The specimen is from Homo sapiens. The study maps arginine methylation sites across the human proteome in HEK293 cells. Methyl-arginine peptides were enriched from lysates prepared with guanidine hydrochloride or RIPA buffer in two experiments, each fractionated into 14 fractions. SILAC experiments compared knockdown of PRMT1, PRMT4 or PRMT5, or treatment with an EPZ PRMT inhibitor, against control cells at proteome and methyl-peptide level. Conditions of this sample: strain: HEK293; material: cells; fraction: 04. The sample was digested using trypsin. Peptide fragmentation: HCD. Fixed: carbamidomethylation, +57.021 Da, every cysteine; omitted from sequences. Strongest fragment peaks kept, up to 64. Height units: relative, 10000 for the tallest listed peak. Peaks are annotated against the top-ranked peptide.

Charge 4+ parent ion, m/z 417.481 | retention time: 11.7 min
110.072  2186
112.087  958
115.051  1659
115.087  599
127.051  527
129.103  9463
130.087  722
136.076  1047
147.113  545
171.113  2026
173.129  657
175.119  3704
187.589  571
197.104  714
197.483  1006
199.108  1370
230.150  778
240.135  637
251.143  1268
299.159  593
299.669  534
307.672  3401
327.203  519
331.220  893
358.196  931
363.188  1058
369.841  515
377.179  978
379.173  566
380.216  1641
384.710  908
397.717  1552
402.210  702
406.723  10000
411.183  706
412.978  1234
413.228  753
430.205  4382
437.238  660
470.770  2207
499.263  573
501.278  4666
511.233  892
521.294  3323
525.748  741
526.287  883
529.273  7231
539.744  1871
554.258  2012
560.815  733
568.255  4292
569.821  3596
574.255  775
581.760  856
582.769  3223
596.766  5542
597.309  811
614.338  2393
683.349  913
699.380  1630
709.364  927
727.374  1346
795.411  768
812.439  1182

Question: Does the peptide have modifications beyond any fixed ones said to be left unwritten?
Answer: Negative.

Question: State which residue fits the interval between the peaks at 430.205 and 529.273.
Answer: The match is valine (V): gap 99.068, residue mass 99.068.

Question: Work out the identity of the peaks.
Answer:
mz,ion
175.119,y1
331.220,y2
614.338,y5
307.672,y5^2+
358.196,y6^2+
812.439,y7
406.723,y7^2+
470.770,y8^2+
521.294,y9^2+
569.821,y10^2+
380.216,y10^3+
430.205,b4
529.273,b5
727.374,b7
597.309,y5-NH3
299.159,y5-NH3^2+
795.411,y7-NH3
397.717,y7-H2O^2+
560.815,y10-H2O^2+
197.104,b2-NH3
709.364,b7-H2O
402.210,a4
501.278,a5
699.380,a7
412.978,p-H2O^4+
413.228,p-NH3^4+
171.113,PT-CO internal
199.108,PT internal
230.150,TK internal
327.203,PTK internal
112.087,immonium R-NH3

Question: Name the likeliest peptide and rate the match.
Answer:
  GRESVPTKPTPGERR: 99%

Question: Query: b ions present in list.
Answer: b4, b5 and b7.

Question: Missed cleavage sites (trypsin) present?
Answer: Yes: after R2 and R14 (2 in all).